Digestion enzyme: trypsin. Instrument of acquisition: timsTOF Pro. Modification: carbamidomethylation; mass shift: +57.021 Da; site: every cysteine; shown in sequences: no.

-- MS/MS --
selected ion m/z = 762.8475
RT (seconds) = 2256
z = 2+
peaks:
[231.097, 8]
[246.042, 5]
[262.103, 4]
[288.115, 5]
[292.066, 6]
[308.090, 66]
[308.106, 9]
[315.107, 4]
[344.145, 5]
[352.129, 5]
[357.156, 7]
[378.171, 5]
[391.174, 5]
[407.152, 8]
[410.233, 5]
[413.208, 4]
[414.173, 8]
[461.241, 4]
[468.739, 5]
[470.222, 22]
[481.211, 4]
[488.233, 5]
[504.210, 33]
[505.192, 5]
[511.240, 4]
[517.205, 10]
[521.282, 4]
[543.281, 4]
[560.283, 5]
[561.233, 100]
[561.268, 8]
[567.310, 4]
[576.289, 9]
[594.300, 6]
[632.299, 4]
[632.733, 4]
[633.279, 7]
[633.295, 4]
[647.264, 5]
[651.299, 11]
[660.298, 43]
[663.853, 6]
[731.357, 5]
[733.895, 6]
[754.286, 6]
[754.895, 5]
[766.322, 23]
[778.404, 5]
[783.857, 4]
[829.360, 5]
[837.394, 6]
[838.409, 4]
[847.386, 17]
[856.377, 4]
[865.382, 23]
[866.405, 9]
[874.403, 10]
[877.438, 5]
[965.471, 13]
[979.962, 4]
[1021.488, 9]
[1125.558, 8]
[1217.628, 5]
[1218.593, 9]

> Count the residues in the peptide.
14 residues in total.

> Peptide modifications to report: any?
None.

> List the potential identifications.
#1 TGETVYDVVGPVCE	very high, 99%

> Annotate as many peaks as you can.
internal-ET = 231.097 | b3 = 288.115 | y2 = 308.090 | internal-PVC = 357.156 | y3 = 407.152 | b5-H2O = 470.222 | b5 = 488.233 | y4 = 504.210 | y5 = 561.233 | b6-H2O = 633.295 | b6 = 651.299 | y6 = 660.298 | b7 = 766.322 | a8 = 837.394 | b8-H2O = 847.386 | y8-H2O = 856.377 | b8 = 865.382 | y8 = 874.403 | b10 = 1021.488 | b12 = 1217.628